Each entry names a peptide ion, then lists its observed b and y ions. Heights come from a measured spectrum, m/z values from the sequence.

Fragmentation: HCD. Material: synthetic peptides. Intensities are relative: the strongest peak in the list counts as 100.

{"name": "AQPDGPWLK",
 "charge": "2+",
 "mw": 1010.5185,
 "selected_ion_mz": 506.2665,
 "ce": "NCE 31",
 "mzs": [812.430, 200.103, 406.719, 600.350, 715.377, 543.329, 147.113, 260.197, 446.276],
 "intensities": [100, 35, 34, 31, 12, 4, 3, 2, 1],
 "annotation": ["y7+", "b2+", "y7++", "y5+", "y6+", "y4+", "y1+", "y2+", "y3+"]}

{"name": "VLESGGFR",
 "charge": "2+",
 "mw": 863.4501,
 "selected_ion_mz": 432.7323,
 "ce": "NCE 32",
 "mzs": [652.305, 523.262, 765.389, 213.160, 436.230, 175.119, 379.209],
 "intensities": [100, 49, 25, 22, 13, 10, 5],
 "annotation": ["y6+", "y5+", "y7+", "b2+", "y4+", "y1+", "y3+"]}

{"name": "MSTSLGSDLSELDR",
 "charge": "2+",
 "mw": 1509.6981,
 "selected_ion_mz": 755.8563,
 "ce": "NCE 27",
 "mzs": [991.469, 1104.553, 934.448, 1191.585, 619.305, 847.416, 732.389, 1292.633, 219.080, 175.119, 1379.665, 552.780, 532.273, 403.230, 646.820, 407.159, 290.146, 520.244, 596.296, 320.127, 779.324, 690.336, 577.265, 496.238],
 "intensities": [100, 24, 21, 19, 13, 12, 10, 8, 6, 6, 5, 5, 4, 4, 4, 4, 4, 3, 2, 2, 1, 1, 1, 1],
 "annotation": ["y9+", "y10+", "y8+", "y11+", "y5+", "y7+", "y6+", "y12+", "b2+", "y1+", "y13+", "y10++", "y4+", "y3+", "y12++", "b4+", "y2+", "b5+", "y11++", "b3+", "b8+", "y13++", "b6+", "y9++"]}

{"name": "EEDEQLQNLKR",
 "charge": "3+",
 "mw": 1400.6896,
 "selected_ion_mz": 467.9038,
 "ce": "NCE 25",
 "mzs": [572.309, 386.245, 450.275, 329.703, 514.796, 265.674, 530.341, 658.399, 175.119, 636.831, 771.484, 303.214, 416.298, 259.092, 899.542],
 "intensities": [100, 82, 46, 33, 32, 12, 12, 11, 10, 9, 6, 6, 4, 4, 1],
 "annotation": ["y9++", "y6++", "y7++", "y5++", "y8++", "y4++", "y4+", "y5+", "y1+", "y10++", "y6+", "y2+", "y3+", "b2+", "y7+"]}

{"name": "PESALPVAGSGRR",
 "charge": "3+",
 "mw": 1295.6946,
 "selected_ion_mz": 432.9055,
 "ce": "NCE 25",
 "mzs": [535.807, 600.328, 400.230, 227.103, 492.291, 456.772, 498.256, 314.135, 799.453, 532.295, 603.332, 385.172, 302.170, 175.119, 694.377, 595.309, 475.274, 702.401, 266.651],
 "intensities": [100, 55, 15, 14, 8, 6, 4, 2, 2, 2, 2, 2, 1, 1, 1, 1, 1, 1, 1],
 "annotation": ["y11++", "y12++", "y8++", "b2+", "y10++", "y9++", "b5+", "b3+", "y8+", "y5+", "y6+", "b4+", "y6++", "y1+", "b7+", "b6+", "y4+", "y7+", "y5++"]}

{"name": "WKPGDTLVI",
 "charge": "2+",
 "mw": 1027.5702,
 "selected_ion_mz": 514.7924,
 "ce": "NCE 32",
 "mzs": [798.414, 132.102, 231.170, 685.330, 897.483, 714.403, 315.182, 343.169, 399.711],
 "intensities": [100, 94, 53, 41, 21, 20, 20, 14, 8],
 "annotation": ["b7+", "y1+", "y2+", "b6+", "b8+", "y7+", "b2+", "b6++", "b7++"]}

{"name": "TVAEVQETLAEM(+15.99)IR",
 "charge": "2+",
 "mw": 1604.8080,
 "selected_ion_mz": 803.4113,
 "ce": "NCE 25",
 "mzs": [1106.551, 978.492, 635.318, 401.203, 849.450, 1205.620, 201.123, 564.281, 748.402, 500.271, 272.160, 1405.699, 703.353, 1042.542, 435.238, 1334.662, 757.373, 175.119, 628.330, 288.203, 603.313, 553.779, 971.504, 858.420, 1171.584, 667.835, 1318.620, 1431.704, 489.750, 752.887],
 "intensities": [100, 59, 56, 54, 50, 42, 38, 31, 30, 26, 24, 23, 16, 15, 15, 13, 12, 12, 10, 8, 8, 5, 4, 4, 3, 3, 3, 2, 1, 1],
 "annotation": ["y9+", "y8+", "y5+", "b4+", "y7+", "y10+", "b2+", "y4+", "y6+", "b5+", "b3+", "y12+", "y12++", "b10+", "y3+", "y11+", "b7+", "y1+", "b6+", "y2+", "y10++", "y9++", "b9+", "b8+", "b11+", "y11++", "b12+", "b13+", "y8++", "y13++"]}

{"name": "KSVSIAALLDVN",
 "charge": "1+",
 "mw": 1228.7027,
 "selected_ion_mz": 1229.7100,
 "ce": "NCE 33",
 "mzs": [770.477, 657.393, 998.588, 883.561, 586.356, 515.319, 1097.656, 315.203, 402.235, 573.324, 460.240, 232.129],
 "intensities": [100, 76, 67, 53, 43, 40, 34, 13, 9, 3, 3, 3],
 "annotation": ["b8+", "b7+", "b10+", "b9+", "b6+", "b5+", "b11+", "b3+", "b4+", "y5+", "y4+", "y2+"]}